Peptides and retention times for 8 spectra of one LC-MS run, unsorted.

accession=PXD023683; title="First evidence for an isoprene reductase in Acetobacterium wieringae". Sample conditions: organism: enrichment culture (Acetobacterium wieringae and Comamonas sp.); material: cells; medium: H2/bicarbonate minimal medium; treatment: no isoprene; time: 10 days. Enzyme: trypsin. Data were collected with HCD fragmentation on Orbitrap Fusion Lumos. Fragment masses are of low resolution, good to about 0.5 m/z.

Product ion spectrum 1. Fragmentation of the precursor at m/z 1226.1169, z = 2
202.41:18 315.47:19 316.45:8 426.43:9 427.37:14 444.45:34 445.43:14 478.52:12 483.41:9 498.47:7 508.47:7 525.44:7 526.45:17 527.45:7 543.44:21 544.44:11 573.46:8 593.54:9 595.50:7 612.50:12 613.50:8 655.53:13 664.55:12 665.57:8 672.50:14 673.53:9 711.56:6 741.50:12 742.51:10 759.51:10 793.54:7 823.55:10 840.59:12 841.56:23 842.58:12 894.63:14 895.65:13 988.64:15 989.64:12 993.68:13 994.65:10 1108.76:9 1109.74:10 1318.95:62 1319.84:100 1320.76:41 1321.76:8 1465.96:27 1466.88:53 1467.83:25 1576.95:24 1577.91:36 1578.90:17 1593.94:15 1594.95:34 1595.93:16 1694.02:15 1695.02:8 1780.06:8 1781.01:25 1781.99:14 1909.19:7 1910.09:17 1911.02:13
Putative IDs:
- SNIEVESVQFPIDVTEADFIAK (99%)
Explained peaks: 1318.95 is y(12); 444.45 is b(4); 1465.96 is y(13); 1576.95 is y(14)-NH3; 841.56 is b(8)-NH3; 543.44 is b(5); 315.47 is b(3); 202.41 is b(2); 526.45 is b(5)-NH3; 1593.94 is y(14); 427.37 is b(4)-NH3; 894.63 is y(8); 445.43 is b(4) isotope; 672.50 is b(6); 993.68 is y(9); 655.53 is b(6)-NH3; 842.58 is b(8)-NH3 isotope; 840.59 is b(8)-H2O; 664.55 is y(6); 741.50 is b(7)-H2O; 478.52 is y(4); 994.65 is y(9) isotope; 759.51 is b(7); 1108.76 is y(10); 426.43 is b(4)-H2O; 593.54 is y(5); 1780.06 is y(16); 793.54 is y(7); 525.44 is b(5)-H2O; 527.45 is b(5)-NH3 isotope; 1909.19 is y(17)
Elution time: 41.8 minutes

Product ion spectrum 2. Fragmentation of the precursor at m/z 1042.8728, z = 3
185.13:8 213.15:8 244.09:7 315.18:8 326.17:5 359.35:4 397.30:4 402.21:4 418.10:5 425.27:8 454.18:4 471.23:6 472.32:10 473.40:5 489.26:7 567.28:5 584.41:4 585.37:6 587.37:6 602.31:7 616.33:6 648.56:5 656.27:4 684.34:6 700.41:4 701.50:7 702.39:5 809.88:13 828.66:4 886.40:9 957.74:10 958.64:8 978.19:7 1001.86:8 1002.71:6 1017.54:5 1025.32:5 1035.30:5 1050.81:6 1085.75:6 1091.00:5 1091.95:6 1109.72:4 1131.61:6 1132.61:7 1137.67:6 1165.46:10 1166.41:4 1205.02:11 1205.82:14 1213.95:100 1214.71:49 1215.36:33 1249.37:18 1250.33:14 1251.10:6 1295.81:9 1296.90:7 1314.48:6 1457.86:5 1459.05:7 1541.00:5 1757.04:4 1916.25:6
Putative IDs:
- LVSSNEAPGGNVSGTTDMNPIKEQIDLLVK (99%)
Explained peaks: 1213.95 is y(23)++ or b(24)++; 1249.37 is y(24)++; 809.88 is y(23)+++; 957.74 is y(8) or y(17)++; 472.32 is y(4); 1165.46 is y(22)++; 1295.81 is y(11); 185.13 is a(2); 213.15 is b(2); 701.50 is b(7); 1296.90 is y(11) isotope; 602.31 is a(6); 684.34 is b(7)-NH3; 587.37 is y(5); 1541.00 is y(13); 1457.86 is y(28)++; 648.56 is y(11)++; 359.35 is y(3); 700.41 is y(6); 1757.04 is y(15)
Elution time: 38.6 minutes

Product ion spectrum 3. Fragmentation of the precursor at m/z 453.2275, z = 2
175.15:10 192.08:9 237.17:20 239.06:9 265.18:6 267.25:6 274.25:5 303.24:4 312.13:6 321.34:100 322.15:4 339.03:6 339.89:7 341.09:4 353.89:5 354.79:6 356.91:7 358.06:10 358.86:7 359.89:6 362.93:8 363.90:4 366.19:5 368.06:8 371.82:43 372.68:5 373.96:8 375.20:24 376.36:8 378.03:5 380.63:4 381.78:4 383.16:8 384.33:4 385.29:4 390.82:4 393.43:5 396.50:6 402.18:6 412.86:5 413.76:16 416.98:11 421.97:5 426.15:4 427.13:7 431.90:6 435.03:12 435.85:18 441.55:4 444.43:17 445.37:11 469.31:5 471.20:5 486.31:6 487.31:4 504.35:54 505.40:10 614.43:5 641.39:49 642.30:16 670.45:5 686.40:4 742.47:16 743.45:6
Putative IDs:
- YTHETVR (99%)
Explained peaks: 321.34 is y(5)++; 504.35 is y(4); 641.39 is y(5); 371.82 is y(6)++; 375.20 is y(3); 237.17 is a(2); 444.43 is precursor-H2O++; 742.47 is y(6); 642.30 is y(5) isotope; 505.40 is y(4) isotope; 175.15 is y(1); 362.93 is y(6)-H2O++; 376.36 is y(3) isotope; 743.45 is y(6) isotope; 486.31 is y(4)-H2O; 265.18 is b(2); 402.18 is b(3); 274.25 is y(2)
Elution time: 19.9 minutes

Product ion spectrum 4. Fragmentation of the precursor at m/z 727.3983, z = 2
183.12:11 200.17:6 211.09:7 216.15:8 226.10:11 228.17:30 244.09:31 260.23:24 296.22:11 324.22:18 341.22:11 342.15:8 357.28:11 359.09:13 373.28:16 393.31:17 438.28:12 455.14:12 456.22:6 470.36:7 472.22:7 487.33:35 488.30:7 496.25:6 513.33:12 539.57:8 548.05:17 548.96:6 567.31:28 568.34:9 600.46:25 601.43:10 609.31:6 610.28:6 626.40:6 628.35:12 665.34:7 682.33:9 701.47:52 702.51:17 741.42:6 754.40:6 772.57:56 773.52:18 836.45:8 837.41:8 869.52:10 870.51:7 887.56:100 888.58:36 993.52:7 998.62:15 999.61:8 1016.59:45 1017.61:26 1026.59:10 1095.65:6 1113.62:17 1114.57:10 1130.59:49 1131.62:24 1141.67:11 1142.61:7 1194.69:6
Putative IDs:
- [Gln->pyro-Glu]-QVINEDATLNLLK (99%)
Explained peaks: 887.56 is y(8); 772.57 is y(7); 701.47 is y(6); 1130.59 is y(10); 1016.59 is y(9); 888.58 is y(8) isotope; 487.33 is y(4); 567.31 is b(5); 1017.61 is y(9) isotope; 600.46 is y(5); 1131.62 is y(10) isotope; 260.23 is y(2); 324.22 is b(3); 773.52 is y(7) isotope; 702.51 is y(6) isotope; 1113.62 is y(10)-NH3; 373.28 is y(3); 998.62 is y(9)-H2O; 438.28 is b(4); 183.12 is a(2); 296.22 is a(3); 601.43 is y(5) isotope; 1114.57 is y(10)-NH3 isotope; 869.52 is y(8)-H2O; 568.34 is b(5) isotope; 682.33 is b(6); 836.45 is b(8)-H2O; 470.36 is y(4)-NH3; 211.09 is b(2); 488.30 is y(4) isotope; 665.34 is b(6)-NH3; 1194.69 is b(11)
Elution time: 40.9 minutes

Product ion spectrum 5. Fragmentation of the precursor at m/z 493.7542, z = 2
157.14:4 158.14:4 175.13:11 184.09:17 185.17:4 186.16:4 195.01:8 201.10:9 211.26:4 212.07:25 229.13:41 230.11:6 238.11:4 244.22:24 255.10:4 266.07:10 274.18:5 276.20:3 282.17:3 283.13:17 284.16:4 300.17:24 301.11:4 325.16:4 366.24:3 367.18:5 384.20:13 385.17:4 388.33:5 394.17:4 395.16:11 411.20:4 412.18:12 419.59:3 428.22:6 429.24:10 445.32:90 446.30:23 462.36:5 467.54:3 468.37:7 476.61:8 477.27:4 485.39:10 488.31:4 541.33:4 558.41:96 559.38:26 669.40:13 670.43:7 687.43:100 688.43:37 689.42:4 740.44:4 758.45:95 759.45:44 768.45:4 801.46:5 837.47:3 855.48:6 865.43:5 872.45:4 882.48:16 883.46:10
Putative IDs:
- NNAEIGNVR (99%)
Explained peaks: 687.43 is y(6); 558.41 is y(5); 758.45 is y(7); 445.32 is y(4); 759.45 is y(7) isotope; 229.13 is b(2); 688.43 is y(6) isotope; 559.38 is y(5) isotope; 212.07 is b(2)-NH3; 300.17 is b(3); 446.30 is y(4) isotope; 283.13 is b(3)-NH3; 669.40 is y(6)-H2O; 412.18 is b(4)-NH3; 175.13 is y(1); 429.24 is b(4); 201.10 is a(2); 855.48 is y(8)-NH3; 428.22 is y(4)-NH3; 388.33 is y(3); 274.18 is y(2); 872.45 is y(8); 158.14 is y(1)-NH3; 740.44 is y(7)-H2O; 541.33 is y(5)-NH3; 157.14 is y(1)-H2O; 211.26 is b(2)-H2O; 411.20 is b(4)-H2O; 282.17 is b(3)-H2O
Elution time: 24.0 minutes

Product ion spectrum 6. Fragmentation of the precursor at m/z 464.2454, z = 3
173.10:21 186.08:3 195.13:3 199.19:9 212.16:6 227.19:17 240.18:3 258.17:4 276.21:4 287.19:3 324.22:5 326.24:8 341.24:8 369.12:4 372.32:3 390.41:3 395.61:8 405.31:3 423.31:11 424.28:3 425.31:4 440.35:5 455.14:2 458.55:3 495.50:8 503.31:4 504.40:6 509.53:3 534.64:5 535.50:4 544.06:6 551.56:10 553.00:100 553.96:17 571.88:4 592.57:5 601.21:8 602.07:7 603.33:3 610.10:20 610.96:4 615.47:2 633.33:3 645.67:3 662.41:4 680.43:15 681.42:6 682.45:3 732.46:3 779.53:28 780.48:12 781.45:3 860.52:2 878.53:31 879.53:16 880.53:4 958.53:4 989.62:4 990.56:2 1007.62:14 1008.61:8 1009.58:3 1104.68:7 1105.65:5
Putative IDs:
- TANPEVVEKFEK (99%)
Explained peaks: 553.00 is y(9)++; 878.53 is y(7); 779.53 is y(6); 173.10 is b(2); 610.10 is y(10)++; 879.53 is y(7) isotope; 680.43 is y(5); 1007.62 is y(8); 780.48 is y(6) isotope; 423.31 is y(3); 551.56 is y(4); 495.50 is y(8)-H2O++; 1008.61 is y(8) isotope; 1104.68 is y(9); 504.40 is y(8)++; 681.42 is y(5) isotope; 212.16 is y(3)++; 1105.65 is y(9) isotope; 989.62 is y(8)-H2O; 276.21 is y(2); 662.41 is y(5)-H2O; 287.19 is b(3); 390.41 is y(6)++; 405.31 is y(3)-H2O; 424.28 is y(3) isotope; 860.52 is y(7)-H2O
Elution time: 28.1 minutes

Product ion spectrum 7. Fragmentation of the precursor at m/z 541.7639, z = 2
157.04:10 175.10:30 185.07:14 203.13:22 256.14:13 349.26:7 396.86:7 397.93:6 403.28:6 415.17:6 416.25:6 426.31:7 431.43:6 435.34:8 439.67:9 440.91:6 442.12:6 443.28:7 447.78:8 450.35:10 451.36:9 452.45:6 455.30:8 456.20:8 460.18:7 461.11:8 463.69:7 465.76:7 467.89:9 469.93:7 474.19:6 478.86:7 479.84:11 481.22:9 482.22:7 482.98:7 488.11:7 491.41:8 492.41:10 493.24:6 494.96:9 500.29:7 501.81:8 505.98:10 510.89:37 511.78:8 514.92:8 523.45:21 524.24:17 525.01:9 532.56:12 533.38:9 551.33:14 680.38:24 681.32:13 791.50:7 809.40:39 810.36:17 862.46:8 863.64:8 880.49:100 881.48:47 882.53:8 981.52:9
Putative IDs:
- TTAEETTTTK (99%)
Explained peaks: 880.49 is y(8); 881.48 is y(8) isotope; 809.40 is y(7); 175.10 is a(2); 680.38 is y(6); 203.13 is b(2); 810.36 is y(7) isotope; 551.33 is y(5); 185.07 is b(2)-H2O; 256.14 is b(3)-H2O; 681.32 is y(6) isotope; 450.35 is y(4); 981.52 is y(9); 491.41 is y(9)++; 862.46 is y(8)-H2O; 349.26 is y(3); 791.50 is y(7)-H2O; 403.28 is b(4)
Elution time: 19.1 minutes

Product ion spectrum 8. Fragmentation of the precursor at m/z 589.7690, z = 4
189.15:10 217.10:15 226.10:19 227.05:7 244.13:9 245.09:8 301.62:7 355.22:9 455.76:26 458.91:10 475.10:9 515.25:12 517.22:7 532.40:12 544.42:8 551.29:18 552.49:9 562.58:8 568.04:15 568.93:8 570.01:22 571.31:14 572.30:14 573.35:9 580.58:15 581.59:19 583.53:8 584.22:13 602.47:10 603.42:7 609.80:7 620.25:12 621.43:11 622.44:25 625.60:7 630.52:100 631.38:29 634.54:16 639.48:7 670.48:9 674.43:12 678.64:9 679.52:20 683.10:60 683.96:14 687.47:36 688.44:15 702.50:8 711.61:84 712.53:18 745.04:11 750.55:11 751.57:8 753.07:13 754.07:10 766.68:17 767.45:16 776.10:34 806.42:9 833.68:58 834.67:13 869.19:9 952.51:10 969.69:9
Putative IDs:
- SETTNSADEGPEGESDKAPVHAK (99%)
Explained peaks: 711.61 is y(14)++; 683.10 is y(13)++; 833.68 is y(16)++; 776.10 is y(15)++; 622.44 is y(6); 570.01 is y(11)++; 551.29 is y(5); 634.54 is y(12)++; 217.10 is b(2); 620.25 is b(6); 515.25 is b(5)-H2O; 750.55 is y(7); 189.15 is a(2); 952.51 is y(9); 355.22 is y(3); 806.42 is b(8); 969.69 is y(19)++; 869.19 is y(17)++; 702.50 is y(14)-H2O++; 609.80 is b(12)++; 625.60 is y(12)-H2O++
Elution time: 22.4 minutes